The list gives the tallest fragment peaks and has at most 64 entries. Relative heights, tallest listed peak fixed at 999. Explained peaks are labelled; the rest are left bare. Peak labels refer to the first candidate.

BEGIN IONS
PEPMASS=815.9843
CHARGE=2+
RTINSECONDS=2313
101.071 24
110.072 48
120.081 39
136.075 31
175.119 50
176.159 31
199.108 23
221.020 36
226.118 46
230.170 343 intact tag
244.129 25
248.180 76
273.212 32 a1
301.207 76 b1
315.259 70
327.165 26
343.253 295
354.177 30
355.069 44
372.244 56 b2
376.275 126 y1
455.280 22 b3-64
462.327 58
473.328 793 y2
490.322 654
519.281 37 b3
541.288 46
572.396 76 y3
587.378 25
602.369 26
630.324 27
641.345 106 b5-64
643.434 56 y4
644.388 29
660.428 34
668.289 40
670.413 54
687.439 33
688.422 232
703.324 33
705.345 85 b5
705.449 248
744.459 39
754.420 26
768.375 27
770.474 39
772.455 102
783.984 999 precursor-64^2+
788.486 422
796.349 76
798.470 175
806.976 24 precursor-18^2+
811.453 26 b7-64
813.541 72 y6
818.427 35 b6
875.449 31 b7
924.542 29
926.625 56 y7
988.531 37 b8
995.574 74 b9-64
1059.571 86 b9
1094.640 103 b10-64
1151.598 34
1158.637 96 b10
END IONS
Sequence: (tmt)-AAM(ox)ADIGLAVPK(tmt)
Confidence in the match: very strong
PTMs: a TMT 6/10/11-plex tag on the N-terminus, oxidation on M3 and a TMT 6/10/11-plex tag on K12; Chemical formula: C67[13C]8H129N15[15N]2O20S; Precursor error: +0.7 ppm; Share of listed intensity explained: 50%; Backbone bonds with an ion: 10 of 11; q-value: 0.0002; Protein: Carbamoyl phosphate synthase large chain (carB, A0ABX6NID7)

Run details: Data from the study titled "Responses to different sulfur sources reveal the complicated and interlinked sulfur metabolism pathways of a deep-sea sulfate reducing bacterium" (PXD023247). This one is from Oceanidesulfovibrio marinus. Sample conditions: run type: fraction series; strain: CS1; material: cells. The proteins underwent trypsin digestion. Instrument: Q Exactive Plus (fragmentation by HCD).